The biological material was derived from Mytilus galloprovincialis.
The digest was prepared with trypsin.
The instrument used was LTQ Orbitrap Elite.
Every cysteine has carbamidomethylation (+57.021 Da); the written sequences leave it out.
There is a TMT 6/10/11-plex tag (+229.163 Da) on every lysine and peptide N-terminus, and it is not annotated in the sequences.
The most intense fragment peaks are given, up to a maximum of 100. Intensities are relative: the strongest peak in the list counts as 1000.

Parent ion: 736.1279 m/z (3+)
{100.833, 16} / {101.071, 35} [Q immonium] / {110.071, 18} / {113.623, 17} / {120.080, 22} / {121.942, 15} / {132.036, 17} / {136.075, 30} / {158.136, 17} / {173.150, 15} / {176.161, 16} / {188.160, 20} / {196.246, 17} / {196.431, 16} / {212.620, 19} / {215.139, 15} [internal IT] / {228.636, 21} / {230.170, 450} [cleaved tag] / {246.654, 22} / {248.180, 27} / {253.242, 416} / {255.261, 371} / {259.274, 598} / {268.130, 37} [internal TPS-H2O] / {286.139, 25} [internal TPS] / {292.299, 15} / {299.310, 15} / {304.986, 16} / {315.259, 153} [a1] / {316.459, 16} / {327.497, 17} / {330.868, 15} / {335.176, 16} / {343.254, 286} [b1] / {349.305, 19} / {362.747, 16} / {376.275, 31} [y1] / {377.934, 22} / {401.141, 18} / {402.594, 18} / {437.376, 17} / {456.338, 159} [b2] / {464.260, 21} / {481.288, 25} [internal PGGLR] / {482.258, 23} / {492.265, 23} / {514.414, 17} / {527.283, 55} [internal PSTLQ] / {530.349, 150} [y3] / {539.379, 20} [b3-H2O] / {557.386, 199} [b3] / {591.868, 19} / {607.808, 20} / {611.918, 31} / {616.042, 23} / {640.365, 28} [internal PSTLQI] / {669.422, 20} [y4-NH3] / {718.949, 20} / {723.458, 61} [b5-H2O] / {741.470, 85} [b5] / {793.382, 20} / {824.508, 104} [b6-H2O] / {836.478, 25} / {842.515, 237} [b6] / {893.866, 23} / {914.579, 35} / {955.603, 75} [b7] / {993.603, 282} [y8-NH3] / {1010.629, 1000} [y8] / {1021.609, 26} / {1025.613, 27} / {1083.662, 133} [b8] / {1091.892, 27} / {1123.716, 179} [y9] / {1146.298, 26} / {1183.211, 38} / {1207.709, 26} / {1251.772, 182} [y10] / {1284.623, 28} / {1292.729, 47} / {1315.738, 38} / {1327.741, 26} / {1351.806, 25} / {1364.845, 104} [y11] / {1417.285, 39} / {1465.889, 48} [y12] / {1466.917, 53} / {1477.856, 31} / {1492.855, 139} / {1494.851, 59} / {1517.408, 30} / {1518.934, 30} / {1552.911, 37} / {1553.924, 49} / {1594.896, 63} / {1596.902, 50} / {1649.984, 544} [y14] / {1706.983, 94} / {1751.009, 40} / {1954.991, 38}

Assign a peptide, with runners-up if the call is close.
IITPSTLQIPGGLRPGK
Match confidence: almost certain, 99%

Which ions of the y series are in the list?
y1, y3, y8, y9, y10, y11, y12 and y14.

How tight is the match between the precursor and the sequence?
The m/z should be 736.1278 in theory, so the error is +0.2 ppm.